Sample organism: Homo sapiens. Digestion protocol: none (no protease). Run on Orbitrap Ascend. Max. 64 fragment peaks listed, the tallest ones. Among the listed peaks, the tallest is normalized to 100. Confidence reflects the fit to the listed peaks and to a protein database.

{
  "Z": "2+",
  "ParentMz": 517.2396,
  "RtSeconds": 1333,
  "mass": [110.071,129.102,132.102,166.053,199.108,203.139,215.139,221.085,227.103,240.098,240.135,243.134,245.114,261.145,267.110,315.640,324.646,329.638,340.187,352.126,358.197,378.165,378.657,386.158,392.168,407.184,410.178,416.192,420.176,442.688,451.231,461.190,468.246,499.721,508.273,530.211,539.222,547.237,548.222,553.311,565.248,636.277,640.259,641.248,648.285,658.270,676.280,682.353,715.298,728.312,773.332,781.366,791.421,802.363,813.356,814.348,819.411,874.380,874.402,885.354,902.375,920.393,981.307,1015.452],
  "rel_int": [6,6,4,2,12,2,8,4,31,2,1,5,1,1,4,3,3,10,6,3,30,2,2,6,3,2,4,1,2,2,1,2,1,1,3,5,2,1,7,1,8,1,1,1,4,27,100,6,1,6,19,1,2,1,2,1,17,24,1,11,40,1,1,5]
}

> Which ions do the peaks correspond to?
110.071 -> immonium H, 132.102 -> y1, 199.108 -> int(PE-CO), 227.103 -> int(PE), 243.134 -> y2-H2O, 261.145 -> y2, 267.110 -> b2, 329.638 -> b6-H2O²⁺, 340.187 -> y3-H2O, 358.197 -> y3, 378.165 -> b7-H2O²⁺, 378.657 -> b7-NH3²⁺, 386.158 -> b3-H2O, 410.178 -> int(HGSQ), 442.688 -> b8-H2O²⁺, 461.190 -> b4, 468.246 -> y4-H2O, 530.211 -> b5-H2O, 548.222 -> b5, 648.285 -> a6, 658.270 -> b6-H2O, 676.280 -> b6, 773.332 -> b7, 874.380 -> a8, 885.354 -> b8-NH3, 902.375 -> b8

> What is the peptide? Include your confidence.
HEHGSQPEL
How sure: very high, 99%
Other possibilities: none

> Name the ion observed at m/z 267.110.
mz=267.110; ion=b2; description=the first 2 residues (HE), charge 1+